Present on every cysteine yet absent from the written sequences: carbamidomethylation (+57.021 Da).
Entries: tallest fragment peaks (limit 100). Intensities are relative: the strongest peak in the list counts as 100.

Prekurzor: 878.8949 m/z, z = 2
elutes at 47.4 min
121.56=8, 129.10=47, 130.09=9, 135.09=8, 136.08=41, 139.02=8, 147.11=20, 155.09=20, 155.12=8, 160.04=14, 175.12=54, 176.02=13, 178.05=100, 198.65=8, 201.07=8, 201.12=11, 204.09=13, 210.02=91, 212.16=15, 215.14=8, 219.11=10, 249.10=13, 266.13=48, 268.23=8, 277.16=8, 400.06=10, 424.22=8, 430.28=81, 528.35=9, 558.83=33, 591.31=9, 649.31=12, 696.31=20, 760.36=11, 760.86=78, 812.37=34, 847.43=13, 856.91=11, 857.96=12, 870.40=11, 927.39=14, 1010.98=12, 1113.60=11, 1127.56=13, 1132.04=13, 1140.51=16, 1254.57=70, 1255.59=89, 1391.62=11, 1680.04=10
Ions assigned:
* 175.12 = y1
* 649.31 = y6
* 812.37 = y7
* 927.39 = y8
* 1140.51 = y10
* 1254.57 = y11
* 1391.62 = y12
* 696.31 = y12++
* 219.11 = b2
* 136.08 = imm. Y
Proposed peptide: AFFHNNVDYCVGTGR [99%]
PTMs: only the fixed ones
Elemental formula: C77H109N23O23S
Bonds covered: 8 of 14
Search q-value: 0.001

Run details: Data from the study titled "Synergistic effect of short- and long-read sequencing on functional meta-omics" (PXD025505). Sample conditions: organism: human gut metagenome; material: feces; clinical group: healthy; extract: protein fraction from sequential DNA/RNA/protein extraction, in-gel tryptic digest. The digestion used trypsin. The instrument used was Q Exactive HF.